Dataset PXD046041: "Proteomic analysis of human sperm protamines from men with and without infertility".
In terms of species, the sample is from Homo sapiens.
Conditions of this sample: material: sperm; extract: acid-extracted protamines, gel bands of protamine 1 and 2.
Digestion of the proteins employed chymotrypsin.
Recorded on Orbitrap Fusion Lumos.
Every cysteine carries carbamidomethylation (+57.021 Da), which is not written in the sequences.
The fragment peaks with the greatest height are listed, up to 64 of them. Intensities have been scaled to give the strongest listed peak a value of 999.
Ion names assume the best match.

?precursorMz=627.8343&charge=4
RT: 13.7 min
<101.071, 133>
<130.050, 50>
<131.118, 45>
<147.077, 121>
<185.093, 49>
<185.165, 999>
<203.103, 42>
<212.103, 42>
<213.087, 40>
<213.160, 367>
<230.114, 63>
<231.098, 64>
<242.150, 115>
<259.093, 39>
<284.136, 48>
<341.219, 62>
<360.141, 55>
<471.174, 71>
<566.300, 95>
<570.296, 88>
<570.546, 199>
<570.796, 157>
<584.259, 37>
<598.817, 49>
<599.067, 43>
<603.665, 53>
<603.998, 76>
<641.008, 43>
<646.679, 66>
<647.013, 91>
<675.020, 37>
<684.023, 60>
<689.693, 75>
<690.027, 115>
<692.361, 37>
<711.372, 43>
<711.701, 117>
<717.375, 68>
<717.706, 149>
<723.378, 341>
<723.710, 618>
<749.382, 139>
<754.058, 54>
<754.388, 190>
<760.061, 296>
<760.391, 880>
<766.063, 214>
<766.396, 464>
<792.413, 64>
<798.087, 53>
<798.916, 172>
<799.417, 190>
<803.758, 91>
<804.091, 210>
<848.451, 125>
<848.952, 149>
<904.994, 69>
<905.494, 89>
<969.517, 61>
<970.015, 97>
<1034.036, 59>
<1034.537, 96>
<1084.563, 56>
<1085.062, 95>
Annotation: 147.077 is y1 +Q; 284.136 is y2 +H; 692.361 is y11^2+; 749.382 is y12^2+ +N; 798.916 is y13^2+ +V; 848.451 is y14^2+ +V; 904.994 is y15^2+ +L; 603.665 is y15^3+; 969.517 is y16^2+ +E; 646.679 is y16^3+; 1034.036 is y17^2+ +E; 689.693 is y17^3+; 1084.563 is y18^2+ +T; 723.378 is y18^3+; 766.063 is y19^3+ +Q; 803.758 is y20^3+ +L; 213.160 is b2 +VL; 341.219 is b3 +Q; 130.050 is y1-NH3; 185.165 is a2; 360.141 is internal TEE; 101.071 is Q immonium; 603.998 is y15^3+ isotope; 647.013 is y16^3+ isotope; 690.027 is y17^3+ isotope; 723.710 is y18^3+ isotope; 766.396 is y19^3+ isotope; 799.417 is y13^2+ isotope; 804.091 is y20^3+ isotope; 848.952 is y14^2+ isotope; 905.494 is y15^2+ isotope; 970.015 is y16^2+ isotope; 1034.537 is y17^2+ isotope; 1085.062 is y18^2+ isotope
Candidate sequences: {"VLQTEELVVNKQQRETKNSHQ": 0.99}
Error: -0.4 ppm; Share of listed intensity explained: 63%; Cleavages seen: 12 of 20; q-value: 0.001; Protein match: Semenogelin-2 (SEMG2, Q02383); Residues whose order the peaks leave open: K11-S19